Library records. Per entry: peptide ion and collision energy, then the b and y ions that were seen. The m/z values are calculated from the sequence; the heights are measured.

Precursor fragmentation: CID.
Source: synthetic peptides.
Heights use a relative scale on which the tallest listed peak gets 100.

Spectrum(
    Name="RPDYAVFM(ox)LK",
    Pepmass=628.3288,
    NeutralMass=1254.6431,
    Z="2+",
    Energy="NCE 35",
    mzs=[254.161, 260.197, 351.682, 369.188, 407.232, 425.216, 444.238, 498.734, 501.752, 532.251, 550.278, 554.301, 555.276, 603.289, 653.369, 702.357, 724.406, 849.425, 887.470, 996.461, 1002.496, 1099.549, 1109.545],
    intensities=[42.1, 20.0, 11.6, 94.7, 12.6, 16.8, 1.1, 18.9, 1.1, 9.5, 5.3, 25.3, 13.7, 13.7, 6.3, 54.7, 6.3, 49.5, 100.0, 56.8, 37.9, 13.7, 38.9],
    ann=["b2", "y2", "b6(2+)", "b3", "y3", "b7(2+)", "y7(2+)", "b8(2+)", "y8(2+)", "b4", "y9(2+)", "y4", "b9(2+)", "b5", "y5", "b6", "y6", "b7", "y7", "b8", "y8", "y9", "b9"]
)

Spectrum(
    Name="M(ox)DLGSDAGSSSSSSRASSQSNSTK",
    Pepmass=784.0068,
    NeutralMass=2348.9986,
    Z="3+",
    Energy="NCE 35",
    mzs=[263.070, 376.154, 433.175, 620.300, 635.234, 663.816, 664.326, 706.271, 707.332, 750.848, 751.358, 756.815, 763.293, 794.364, 822.875, 838.390, 858.393, 915.907, 951.393, 959.423, 987.933, 1044.475, 1102.454],
    intensities=[5.0, 11.0, 1.0, 1.0, 2.0, 3.0, 2.0, 3.0, 5.0, 5.0, 8.0, 4.0, 17.0, 2.0, 25.0, 2.0, 10.0, 18.0, 2.0, 21.0, 100.0, 26.0, 4.0],
    ann=["b2", "b3", "b4", "y12(2+)", "b6", "y13(2+)", "y6", "b7", "y14(2+)", "y15(2+)", "y7", "b16(2+)", "b8", "y16(2+)", "y17(2+)", "y8", "y18(2+)", "y19(2+)", "b20(2+)", "y20(2+)", "y21(2+)", "y22(2+)", "b23(2+)"]
)

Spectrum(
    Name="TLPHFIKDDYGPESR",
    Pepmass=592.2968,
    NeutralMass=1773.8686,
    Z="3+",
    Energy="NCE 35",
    mzs=[215.139, 262.151, 488.246, 534.280, 545.268, 615.811, 663.820, 708.331, 709.403, 732.349, 757.370, 780.876],
    intensities=[4.2, 4.2, 6.2, 6.2, 8.3, 2.1, 14.6, 6.2, 4.2, 6.2, 6.2, 100.0],
    ann=["b2", "y2", "y4", "b9(2+)", "y5", "b10(2+)", "y11(2+)", "y6", "b6", "y12(2+)", "b13(2+)", "y13(2+)"]
)

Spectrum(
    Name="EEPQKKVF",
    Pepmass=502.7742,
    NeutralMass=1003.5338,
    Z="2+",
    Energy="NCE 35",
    mzs=[166.086, 259.092, 265.155, 356.145, 373.732, 393.250, 420.235, 438.253, 484.204, 740.394, 746.456, 839.462],
    intensities=[8.7, 8.7, 8.7, 8.7, 100.0, 4.3, 43.5, 17.4, 21.7, 8.7, 34.8, 8.7],
    ann=["y1", "b2", "y2", "b3", "y6(2+)", "y3", "b7(2+)", "y7(2+)", "b4", "b6", "y6", "b7"]
)

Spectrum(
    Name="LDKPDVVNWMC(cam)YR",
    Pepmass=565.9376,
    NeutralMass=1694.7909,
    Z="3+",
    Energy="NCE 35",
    mzs=[175.119, 227.637, 229.118, 249.610, 285.150, 315.130, 338.182, 357.213, 384.219, 408.170, 441.240, 465.191, 498.213, 514.726, 534.280, 599.800, 629.253, 668.361, 670.300, 679.815, 734.347, 761.347, 767.430, 791.861, 815.333, 881.473, 929.376, 1067.552],
    intensities=[3.8, 3.8, 3.8, 7.7, 7.7, 7.7, 26.9, 11.5, 23.1, 23.1, 26.9, 46.1, 100.0, 15.4, 61.5, 23.1, 73.1, 46.1, 15.4, 19.2, 34.6, 11.5, 50.0, 15.4, 46.1, 23.1, 38.5, 3.8],
    ann=["y1", "b4(2+)", "b2", "y3(2+)", "b5(2+)", "y4(2+)", "y2", "b3", "b7(2+)", "y5(2+)", "b8(2+)", "y6(2+)", "y3", "y7(2+)", "b9(2+)", "b10(2+)", "y4", "b6", "y10(2+)", "b11(2+)", "y11(2+)", "b12(2+)", "b7", "y12(2+)", "y5", "b8", "y6", "b9"]
)